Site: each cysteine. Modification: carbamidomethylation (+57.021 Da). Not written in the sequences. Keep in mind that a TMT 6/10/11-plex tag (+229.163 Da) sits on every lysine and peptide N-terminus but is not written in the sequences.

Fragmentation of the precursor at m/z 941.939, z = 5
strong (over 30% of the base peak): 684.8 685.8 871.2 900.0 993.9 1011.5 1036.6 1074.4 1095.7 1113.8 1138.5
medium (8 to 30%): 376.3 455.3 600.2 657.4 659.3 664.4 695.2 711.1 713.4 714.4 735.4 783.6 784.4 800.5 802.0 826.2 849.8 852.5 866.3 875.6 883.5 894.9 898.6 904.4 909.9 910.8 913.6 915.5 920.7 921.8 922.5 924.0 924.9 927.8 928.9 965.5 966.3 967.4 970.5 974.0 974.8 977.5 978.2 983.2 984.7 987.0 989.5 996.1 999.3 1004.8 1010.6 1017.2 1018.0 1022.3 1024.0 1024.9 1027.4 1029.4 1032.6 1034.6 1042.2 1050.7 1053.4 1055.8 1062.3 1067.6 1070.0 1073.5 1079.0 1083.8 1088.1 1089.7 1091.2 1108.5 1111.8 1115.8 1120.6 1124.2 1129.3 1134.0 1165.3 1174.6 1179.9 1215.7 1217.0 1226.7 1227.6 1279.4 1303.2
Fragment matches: 376.3: y1; 664.4: y4; 735.4: y5; 1011.5: y7; 684.8: y8 2+; 713.4: b5; 800.5: b6; 1226.7: b10; 900.0: b13 2+; 1179.9: b18 2+; 1113.8: b28 3+; 1227.6: b10 isotope
Possible peptides: {"VIGTLSPVDDITKGNIFETAIVGGRIPDKYLAACGK": "firm, 99%"}
Elemental formula: C201[13C]16H358N48[15N]4O60S
Bonds covered: 10 of 35
Protein: Elongation factor G, mitochondrial (MEF1, P25039)
Position in protein: 572-607
Protein's organism: Saccharomyces cerevisiae
Stretches of unproven order: V1-L5, P7-D10, I11-K13, G14-E18, T19-D28, Y30-L31, A33-G35

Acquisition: The sample was prepared from Saccharomyces cerevisiae. Reduction (TCEP), alkylation (iodoacetamide), chloroform-methanol cleanup, trypsin digestion, Sep-Pak desalting, TMT 2-plex labelling, basic-pH C18 fractionation into super-fractions, nano-LC C18 on Orbitrap Fusion/Lumos with CID MS2 ion trap and SPS-HCD MS3 (multinotch). Sample details: run type: fraction series; method: TMT 2-plex, multinotch SPS-MS3, Orbitrap Fusion; fraction: super-fraction 8. Fragment m/z values are accurate only to about 0.5.